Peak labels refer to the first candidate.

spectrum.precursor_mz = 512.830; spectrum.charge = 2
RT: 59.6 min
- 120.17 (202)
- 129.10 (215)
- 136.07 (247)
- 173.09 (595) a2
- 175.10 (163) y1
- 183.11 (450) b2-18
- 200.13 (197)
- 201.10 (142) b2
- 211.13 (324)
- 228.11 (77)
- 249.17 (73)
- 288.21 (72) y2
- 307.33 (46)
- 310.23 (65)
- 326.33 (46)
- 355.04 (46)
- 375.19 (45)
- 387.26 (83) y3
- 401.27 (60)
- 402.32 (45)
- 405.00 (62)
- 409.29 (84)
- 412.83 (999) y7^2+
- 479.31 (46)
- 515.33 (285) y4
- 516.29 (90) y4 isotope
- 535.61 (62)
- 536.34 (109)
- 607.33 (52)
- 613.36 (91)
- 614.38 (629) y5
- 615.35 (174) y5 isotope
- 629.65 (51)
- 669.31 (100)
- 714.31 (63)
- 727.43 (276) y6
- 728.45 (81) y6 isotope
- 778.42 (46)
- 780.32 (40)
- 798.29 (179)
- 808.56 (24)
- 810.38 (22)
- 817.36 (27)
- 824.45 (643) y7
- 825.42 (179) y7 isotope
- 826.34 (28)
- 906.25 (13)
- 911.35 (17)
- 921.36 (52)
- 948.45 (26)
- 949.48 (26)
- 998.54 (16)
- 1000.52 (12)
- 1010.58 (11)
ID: SIPIVQVLR, 99%
Mods: none
Chemical formula: C47H85N13O12
Theoretical neutral mass: 1023.6441 Da
Share of listed intensity explained: 62%
Bond coverage: 7 of 8
Source protein: Proprotein convertase subtilisin/kexin type 6 (Pcsk6, F6XJP7)
Organism: Mus musculus
Observed mass: 1023.645 Da
Stretches of unproven order: S1-I2

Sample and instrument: Peptides were generated by digestion with trypsin. Tandem mass spectra were obtained on Orbitrap Fusion by means of HCD fragmentation. Fragment m/z values are accurate only to about 0.5.